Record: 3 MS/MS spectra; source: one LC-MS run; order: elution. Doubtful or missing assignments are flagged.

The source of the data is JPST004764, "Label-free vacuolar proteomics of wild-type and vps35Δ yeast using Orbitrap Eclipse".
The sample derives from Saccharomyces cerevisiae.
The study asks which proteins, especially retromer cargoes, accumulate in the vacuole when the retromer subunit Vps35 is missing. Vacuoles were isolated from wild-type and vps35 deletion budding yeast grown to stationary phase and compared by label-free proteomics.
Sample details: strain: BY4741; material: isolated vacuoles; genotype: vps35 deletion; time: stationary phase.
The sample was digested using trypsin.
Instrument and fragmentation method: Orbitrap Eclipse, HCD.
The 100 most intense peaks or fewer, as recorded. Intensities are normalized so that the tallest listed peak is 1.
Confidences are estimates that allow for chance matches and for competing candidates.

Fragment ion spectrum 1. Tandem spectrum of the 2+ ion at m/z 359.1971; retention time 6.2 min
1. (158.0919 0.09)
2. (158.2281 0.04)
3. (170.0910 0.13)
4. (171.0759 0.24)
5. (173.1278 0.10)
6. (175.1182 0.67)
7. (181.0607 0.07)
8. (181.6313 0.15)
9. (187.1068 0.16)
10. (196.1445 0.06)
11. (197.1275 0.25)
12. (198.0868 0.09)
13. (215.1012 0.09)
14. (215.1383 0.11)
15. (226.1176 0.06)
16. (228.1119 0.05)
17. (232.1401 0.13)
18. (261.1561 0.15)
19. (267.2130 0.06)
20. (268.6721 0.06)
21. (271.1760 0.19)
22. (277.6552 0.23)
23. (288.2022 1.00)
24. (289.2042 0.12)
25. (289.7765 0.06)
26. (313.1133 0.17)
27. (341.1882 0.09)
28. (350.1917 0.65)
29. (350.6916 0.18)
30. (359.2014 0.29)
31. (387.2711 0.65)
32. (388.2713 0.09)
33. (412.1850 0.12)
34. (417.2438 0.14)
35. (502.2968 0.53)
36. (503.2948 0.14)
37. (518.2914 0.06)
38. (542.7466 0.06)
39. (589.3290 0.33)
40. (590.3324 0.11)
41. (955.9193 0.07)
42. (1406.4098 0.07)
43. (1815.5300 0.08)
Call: unidentified

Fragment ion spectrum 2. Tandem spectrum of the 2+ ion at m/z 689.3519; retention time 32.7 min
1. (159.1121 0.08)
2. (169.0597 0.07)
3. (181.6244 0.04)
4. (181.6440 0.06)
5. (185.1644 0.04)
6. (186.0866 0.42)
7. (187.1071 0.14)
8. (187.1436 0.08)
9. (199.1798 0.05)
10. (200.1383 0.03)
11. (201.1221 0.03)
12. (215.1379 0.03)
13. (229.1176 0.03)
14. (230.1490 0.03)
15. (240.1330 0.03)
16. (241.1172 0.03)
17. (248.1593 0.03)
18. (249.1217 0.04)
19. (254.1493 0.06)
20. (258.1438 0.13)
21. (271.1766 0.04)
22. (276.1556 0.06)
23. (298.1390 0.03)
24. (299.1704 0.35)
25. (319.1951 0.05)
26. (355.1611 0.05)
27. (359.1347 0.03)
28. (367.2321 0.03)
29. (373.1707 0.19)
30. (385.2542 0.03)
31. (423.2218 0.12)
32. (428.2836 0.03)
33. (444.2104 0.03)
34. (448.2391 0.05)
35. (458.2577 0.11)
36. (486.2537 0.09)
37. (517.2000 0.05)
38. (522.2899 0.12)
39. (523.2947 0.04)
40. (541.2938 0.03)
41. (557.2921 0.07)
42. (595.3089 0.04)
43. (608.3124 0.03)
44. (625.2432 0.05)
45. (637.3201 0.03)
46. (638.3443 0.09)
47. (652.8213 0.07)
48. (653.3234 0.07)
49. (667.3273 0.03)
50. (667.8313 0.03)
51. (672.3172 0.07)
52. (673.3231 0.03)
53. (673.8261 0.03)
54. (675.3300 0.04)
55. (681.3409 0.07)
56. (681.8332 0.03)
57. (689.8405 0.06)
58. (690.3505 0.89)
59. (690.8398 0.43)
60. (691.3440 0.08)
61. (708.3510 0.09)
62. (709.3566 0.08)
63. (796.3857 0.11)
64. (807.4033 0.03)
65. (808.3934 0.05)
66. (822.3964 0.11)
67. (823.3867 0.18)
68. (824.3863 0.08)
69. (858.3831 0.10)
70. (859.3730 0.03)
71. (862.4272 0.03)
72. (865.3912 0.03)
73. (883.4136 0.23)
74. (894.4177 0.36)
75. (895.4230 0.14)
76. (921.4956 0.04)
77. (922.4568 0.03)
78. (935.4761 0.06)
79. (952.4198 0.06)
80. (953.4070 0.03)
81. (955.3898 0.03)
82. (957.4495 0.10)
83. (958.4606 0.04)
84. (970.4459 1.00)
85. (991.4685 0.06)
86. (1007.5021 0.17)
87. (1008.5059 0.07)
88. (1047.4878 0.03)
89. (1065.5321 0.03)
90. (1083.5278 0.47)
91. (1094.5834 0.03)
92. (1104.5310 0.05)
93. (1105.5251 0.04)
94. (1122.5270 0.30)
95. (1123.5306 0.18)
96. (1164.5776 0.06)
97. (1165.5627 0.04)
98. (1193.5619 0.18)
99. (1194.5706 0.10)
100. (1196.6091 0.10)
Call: unidentified

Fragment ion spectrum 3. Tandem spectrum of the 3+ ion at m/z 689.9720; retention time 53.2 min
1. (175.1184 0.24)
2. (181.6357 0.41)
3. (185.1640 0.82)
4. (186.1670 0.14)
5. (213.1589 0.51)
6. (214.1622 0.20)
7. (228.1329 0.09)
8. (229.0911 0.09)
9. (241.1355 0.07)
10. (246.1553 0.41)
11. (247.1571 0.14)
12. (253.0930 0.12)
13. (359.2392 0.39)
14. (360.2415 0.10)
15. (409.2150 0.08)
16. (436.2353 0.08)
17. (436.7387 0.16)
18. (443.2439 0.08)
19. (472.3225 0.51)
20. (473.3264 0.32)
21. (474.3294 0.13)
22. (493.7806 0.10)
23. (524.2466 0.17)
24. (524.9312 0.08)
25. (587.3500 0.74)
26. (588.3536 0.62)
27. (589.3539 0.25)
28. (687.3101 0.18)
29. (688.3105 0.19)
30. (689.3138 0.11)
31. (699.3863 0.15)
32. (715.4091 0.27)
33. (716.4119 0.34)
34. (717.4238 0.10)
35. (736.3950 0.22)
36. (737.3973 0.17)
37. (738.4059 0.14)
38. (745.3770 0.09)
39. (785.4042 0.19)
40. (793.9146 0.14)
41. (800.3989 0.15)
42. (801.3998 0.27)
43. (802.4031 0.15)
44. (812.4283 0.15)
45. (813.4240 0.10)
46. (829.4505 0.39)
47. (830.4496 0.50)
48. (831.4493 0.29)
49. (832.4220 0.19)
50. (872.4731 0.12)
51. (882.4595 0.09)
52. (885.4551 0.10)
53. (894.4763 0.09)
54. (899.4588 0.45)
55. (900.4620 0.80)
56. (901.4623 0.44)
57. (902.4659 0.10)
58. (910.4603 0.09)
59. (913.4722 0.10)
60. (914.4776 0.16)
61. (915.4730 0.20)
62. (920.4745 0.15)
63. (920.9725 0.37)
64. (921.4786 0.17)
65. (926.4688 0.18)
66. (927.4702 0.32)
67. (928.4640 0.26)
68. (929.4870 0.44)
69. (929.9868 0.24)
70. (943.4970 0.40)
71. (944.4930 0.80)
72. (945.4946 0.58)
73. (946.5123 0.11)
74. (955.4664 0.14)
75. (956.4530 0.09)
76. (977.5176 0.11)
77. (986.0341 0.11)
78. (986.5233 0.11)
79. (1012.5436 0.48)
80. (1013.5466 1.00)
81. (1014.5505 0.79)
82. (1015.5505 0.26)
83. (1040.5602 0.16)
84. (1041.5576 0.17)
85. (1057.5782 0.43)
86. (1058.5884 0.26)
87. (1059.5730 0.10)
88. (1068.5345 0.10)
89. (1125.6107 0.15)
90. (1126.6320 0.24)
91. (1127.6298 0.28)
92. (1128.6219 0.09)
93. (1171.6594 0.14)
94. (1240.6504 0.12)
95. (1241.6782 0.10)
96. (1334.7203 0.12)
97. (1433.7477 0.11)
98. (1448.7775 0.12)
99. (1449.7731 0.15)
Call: no peptide assigned
Part of the spectrum fits: VLASLHDYILNNQDLIAR/3 at m/z 690.04, with y1 175.1184 | b2 213.1589 | y2 246.1553 | y3 359.2392 | y4 472.3225 | y5 587.3500 | y6 715.4091 | b7 736.3950 | y7 829.4505 | b8 899.4588 | y8 943.4970 | b9 1012.5436